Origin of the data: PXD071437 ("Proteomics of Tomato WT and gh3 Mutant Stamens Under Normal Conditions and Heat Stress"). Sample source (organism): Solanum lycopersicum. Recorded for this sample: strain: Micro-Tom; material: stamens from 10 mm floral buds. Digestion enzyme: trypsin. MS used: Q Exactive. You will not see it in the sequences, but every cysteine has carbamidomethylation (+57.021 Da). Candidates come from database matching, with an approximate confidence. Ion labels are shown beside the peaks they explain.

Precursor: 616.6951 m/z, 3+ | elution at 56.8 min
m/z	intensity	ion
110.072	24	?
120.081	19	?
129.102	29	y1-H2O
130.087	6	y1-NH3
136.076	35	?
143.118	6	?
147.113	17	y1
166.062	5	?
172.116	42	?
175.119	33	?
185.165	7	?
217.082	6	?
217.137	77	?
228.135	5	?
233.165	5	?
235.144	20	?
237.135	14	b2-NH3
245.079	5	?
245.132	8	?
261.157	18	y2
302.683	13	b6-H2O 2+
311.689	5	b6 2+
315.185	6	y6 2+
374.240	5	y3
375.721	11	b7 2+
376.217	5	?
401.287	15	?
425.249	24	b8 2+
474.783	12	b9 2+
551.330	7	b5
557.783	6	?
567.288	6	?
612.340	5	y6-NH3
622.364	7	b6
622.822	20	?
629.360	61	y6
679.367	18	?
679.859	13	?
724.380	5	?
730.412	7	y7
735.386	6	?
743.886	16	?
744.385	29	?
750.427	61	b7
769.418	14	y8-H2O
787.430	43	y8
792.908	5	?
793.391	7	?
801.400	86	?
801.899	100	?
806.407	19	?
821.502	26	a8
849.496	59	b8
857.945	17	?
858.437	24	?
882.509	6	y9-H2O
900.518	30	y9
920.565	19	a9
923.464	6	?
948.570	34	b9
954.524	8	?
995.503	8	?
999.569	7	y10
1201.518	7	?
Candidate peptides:
1. RPPVTAQVVIGTPGTINK (confidence 0.99)
Mods: none
Molecular formula: C82H142N24O24
Precursor error: +0.3 ppm
Backbone bonds with an ion: 11 of 17
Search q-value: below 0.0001
Stretches of unproven order: R1-T5, P13-T15